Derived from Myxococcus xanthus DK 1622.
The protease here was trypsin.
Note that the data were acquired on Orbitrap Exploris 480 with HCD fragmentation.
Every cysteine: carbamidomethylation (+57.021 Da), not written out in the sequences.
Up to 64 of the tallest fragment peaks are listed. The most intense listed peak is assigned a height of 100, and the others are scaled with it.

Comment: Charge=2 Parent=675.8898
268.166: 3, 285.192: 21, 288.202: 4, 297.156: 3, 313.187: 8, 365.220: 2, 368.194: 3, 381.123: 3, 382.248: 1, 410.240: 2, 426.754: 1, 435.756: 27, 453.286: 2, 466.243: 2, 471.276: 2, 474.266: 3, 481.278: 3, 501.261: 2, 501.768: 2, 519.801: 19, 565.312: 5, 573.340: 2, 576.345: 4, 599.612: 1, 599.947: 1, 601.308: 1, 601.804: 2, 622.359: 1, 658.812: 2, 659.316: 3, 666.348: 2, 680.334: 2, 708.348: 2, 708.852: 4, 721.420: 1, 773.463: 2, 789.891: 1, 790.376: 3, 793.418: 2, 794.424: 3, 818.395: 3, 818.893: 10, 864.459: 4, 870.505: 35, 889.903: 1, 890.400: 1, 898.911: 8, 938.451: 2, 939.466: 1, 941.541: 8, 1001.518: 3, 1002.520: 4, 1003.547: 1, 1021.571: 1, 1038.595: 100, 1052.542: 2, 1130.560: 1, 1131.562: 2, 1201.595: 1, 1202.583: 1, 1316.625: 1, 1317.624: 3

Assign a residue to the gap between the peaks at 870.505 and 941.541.
The spacing of 71.036 matches alanine (A), whose residue mass is 71.037.

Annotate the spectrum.
288.202 y2 +IR, 474.266 y4 +GE, 573.340 y5 +V, 870.505 y8 +PVT, 435.756 y8++, 941.541 y9 +A, 471.276 y9++, 1038.595 y10 +P, 519.801 y10++, 576.345 y11++ +L, 313.187 b4, 410.240 b5 +P, 481.278 b6 +A, 426.754 y8-H2O++, 1021.571 y10-NH3, 285.192 a4, 382.248 a5, 453.286 a6, 268.166 APV internal, 365.220 PAPV internal

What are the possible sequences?
AGALPAPVTVGEIR
Reliability: 0.99
Lower-ranked matches: none in contention
Another precursor seems to contribute: GGICGYVDAEHALDVGYAR, 3+, precursor 674.98. Ions: 466.243 y4, 565.312 y5, 680.334 y6, 793.418 y7, 864.459 y8, 1001.518 y9, 1130.560 y10, 1201.595 y11, 1316.625 y12